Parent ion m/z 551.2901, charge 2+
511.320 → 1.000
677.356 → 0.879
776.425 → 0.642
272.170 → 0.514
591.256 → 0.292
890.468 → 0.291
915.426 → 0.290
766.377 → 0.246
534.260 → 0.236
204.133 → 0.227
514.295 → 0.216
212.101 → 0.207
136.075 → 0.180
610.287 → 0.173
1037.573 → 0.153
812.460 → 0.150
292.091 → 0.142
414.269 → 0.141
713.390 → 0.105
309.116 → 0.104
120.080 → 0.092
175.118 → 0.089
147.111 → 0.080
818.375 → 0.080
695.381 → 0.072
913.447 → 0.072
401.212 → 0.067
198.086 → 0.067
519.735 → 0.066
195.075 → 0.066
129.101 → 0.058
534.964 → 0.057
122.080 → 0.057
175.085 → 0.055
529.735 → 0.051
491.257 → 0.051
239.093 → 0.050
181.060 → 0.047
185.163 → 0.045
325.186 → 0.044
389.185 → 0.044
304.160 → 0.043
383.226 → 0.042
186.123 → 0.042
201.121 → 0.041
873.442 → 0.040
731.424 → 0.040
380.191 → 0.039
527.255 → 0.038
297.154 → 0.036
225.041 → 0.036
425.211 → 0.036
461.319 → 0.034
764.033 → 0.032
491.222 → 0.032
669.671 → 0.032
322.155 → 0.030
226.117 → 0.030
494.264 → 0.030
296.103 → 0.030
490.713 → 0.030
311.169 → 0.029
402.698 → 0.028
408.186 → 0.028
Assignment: NPNVYLEPR
Reliability: 99%
PTMs: none | Chemical formula: C49H76N14O15 | Theoretical neutral mass: 1100.5615 Da | Mass error: +3.8 ppm | Precursor neutral mass: 1100.566 Da | Residues the ladder does not order: none
Identified fragments:
| m/z | ion |
|---|---|
| 677.356 | y5 |
| 776.425 | y6 |
| 272.170 | y2 |
| 890.468 | y7 |
| 514.295 | y4 |
| 212.101 | b2 |
| 136.075 | Y immonium |
| 309.116 | b3-NH3 |
| 175.118 | y1 |
| 401.212 | y3 |
| 195.075 | b2-NH3 |
| 873.442 | y7-NH3 |
| 425.211 | b4 |
| 494.264 | y8++ |
| 311.169 | int(PNV) |
| 408.186 | b4-NH3 |

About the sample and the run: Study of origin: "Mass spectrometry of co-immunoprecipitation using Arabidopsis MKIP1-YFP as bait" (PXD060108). The sample derives from Arabidopsis thaliana. The enzyme used for digestion was trypsin. Instrument: Q Exactive. The software merged each recognised isotope cluster into one peak at charge 1.